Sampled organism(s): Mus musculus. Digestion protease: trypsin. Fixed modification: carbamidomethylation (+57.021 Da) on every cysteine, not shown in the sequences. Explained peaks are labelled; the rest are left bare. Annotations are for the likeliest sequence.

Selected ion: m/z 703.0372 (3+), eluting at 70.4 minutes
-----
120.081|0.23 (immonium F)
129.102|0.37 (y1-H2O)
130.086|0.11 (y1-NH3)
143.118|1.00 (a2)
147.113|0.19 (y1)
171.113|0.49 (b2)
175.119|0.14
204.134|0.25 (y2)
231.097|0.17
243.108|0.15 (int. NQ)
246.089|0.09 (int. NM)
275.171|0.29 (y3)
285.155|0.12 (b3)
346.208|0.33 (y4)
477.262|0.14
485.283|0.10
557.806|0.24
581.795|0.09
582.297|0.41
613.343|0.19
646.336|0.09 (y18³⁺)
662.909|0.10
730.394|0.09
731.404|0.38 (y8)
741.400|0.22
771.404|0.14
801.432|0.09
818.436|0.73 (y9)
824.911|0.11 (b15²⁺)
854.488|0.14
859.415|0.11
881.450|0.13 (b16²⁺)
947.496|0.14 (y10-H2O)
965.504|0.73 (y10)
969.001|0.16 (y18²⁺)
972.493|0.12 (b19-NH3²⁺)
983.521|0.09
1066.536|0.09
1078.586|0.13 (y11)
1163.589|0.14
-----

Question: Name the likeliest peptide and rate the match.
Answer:
#1 AVNQDKKNMLFSGTNIAAGK (99%)